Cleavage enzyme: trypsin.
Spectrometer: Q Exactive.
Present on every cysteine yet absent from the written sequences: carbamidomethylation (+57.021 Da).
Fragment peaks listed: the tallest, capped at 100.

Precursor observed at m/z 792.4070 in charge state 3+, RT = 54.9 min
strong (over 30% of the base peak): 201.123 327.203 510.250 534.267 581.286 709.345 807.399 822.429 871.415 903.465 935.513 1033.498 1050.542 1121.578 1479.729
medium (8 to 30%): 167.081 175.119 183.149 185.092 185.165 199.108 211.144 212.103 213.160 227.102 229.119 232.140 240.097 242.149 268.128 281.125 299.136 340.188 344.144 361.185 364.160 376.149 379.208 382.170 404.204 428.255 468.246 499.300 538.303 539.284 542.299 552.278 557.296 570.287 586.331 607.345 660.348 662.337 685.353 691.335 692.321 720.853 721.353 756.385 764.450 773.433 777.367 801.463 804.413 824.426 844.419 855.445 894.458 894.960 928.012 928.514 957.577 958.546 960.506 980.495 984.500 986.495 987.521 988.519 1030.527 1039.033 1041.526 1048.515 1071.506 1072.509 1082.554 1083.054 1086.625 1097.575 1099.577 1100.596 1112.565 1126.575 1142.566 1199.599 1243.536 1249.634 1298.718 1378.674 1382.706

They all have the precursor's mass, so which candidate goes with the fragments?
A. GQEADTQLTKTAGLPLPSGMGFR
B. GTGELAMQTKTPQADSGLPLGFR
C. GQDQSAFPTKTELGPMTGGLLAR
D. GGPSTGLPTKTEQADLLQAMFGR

D; GGPSTGLPTKTEQADLLQAMFGR.

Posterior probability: 99%
Fragment matches: 709.35 y(6), 822.43 y(7), 581.29 y(5), 903.47 y(16)²⁺, 1050.54 y(9), 1121.58 y(10), 935.51 y(8), 327.20 int. PTK, 510.25 y(4), 1479.73 y(13), 201.12 int. DL-CO, 175.12 y(1), 379.21 y(3), 1249.63 y(11), 199.11 int. PT, 552.28 b(7)-H2O, 211.14 int. LP, 692.32 y(6)-NH3, 229.12 int. DL, 232.14 y(2), 1378.67 y(12), 183.15 int. LP-CO, 212.10 b(3), 382.17 b(5)-H2O, 988.52 y(18)²⁺, 685.35 int. PTKTEQ, 894.96 y(16)-H2O²⁺+i, 570.29 b(7), 804.41 y(14)²⁺, 1039.03 y(19)²⁺, 1083.05 y(20)²⁺+i, 557.30 int. PTKTE, 281.13 b(4)-H2O, 185.09 int. PS, 242.15 int. LQ, 167.08 int. PS-H2O, 721.35 b(15)²⁺+i, 299.14 b(4), 894.46 y(16)-H2O²⁺, 720.85 b(15)²⁺, 1126.58 b(12), 1030.53 y(19)-NH3²⁺, 1082.55 y(20)²⁺